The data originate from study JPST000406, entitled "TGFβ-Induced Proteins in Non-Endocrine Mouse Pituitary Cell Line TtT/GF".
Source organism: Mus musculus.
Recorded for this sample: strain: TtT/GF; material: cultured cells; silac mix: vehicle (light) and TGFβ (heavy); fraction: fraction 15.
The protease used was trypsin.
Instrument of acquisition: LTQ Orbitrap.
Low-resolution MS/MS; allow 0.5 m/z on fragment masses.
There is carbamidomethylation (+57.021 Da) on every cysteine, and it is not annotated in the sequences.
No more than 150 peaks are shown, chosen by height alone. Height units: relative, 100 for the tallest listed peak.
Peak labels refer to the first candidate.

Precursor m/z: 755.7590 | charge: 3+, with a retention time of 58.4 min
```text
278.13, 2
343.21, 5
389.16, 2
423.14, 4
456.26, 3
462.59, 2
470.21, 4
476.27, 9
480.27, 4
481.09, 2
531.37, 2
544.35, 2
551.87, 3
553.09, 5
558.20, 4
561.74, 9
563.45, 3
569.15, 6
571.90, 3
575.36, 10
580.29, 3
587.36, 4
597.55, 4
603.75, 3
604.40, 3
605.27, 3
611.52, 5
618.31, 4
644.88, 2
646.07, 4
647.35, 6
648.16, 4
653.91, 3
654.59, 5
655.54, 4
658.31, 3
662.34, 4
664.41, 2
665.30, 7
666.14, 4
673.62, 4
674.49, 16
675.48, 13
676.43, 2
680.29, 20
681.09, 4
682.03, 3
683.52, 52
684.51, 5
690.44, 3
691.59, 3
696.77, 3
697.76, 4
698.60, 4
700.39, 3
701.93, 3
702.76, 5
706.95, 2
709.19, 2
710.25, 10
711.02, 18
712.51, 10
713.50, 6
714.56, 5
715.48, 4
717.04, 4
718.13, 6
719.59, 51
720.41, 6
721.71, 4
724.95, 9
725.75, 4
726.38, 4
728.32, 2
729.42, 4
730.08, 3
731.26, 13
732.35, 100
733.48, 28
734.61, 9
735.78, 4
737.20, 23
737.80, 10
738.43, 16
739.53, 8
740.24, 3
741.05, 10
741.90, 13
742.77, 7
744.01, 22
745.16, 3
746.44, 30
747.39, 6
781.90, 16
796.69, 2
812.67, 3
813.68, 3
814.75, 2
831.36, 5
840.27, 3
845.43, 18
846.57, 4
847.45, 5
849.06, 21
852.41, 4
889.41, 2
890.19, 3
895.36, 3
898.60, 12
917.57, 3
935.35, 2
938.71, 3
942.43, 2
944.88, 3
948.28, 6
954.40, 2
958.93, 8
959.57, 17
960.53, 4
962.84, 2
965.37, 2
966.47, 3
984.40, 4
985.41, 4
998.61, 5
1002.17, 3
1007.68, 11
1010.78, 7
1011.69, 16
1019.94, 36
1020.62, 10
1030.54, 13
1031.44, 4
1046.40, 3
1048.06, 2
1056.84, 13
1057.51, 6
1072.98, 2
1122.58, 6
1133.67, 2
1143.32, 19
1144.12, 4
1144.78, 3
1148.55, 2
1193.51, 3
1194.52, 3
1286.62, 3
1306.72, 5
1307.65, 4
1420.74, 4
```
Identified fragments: 732.35 [y7+] | 1019.94 [y18++] | 849.06 [y15++] | 680.29 [y18+++] | 711.02 [b12++] | 845.43 [y8+] | 959.57 [y9+] | 781.90 [y14++] | 1056.84 [b19++] | 1030.54 [b9+] | 898.60 [y16++] | 1007.68 [b18++] | 561.74 [y10++] | 476.27 [y4+] | 1122.58 [y10+] | 1306.72 [b11+] | 960.53 [y9+ isotope] | 1031.44 [b9+ isotope] | 1420.74 [b12+] | 1307.65 [b11+ isotope] | 470.21 [b4+] | 846.57 [y8+ isotope] | 604.40 [y5+] | 389.16 [y3+]
Likeliest peptide: IINEVK(+6)PTEIYNLGAQSHVK(+6) 0.99
Theoretical neutral mass: 2264.2567 Da
Matched intensity: 31%
Organism: Mus musculus
Measured neutral mass: 2264.255 Da
Order taken from the database: N3-E4, P7-E9, G14-A15